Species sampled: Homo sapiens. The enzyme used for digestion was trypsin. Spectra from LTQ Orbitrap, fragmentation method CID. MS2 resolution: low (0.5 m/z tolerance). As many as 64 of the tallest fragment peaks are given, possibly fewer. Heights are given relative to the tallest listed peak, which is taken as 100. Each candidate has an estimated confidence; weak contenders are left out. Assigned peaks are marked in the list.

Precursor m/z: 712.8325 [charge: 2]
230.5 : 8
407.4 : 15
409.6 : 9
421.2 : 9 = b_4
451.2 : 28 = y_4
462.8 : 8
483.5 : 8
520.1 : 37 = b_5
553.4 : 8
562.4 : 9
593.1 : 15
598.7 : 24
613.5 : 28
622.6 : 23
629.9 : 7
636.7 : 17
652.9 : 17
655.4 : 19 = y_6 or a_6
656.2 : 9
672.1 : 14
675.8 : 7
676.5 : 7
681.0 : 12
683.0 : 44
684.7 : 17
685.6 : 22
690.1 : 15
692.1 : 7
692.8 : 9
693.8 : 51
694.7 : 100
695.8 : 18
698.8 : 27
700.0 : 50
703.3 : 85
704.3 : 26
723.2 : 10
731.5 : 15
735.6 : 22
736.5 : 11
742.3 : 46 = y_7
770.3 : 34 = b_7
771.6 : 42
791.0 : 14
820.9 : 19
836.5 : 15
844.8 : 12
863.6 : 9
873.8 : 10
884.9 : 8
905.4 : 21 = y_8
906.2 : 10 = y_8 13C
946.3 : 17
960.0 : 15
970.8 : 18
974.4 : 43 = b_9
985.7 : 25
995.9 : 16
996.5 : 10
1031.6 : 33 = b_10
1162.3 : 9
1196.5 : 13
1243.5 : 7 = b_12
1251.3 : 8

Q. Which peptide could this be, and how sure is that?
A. HIGLVYSGM(+15.99)GPDY, 99%

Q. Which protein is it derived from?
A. Proteasome subunit alpha type-2 (PSMA2, P25787), residues 71 to 83.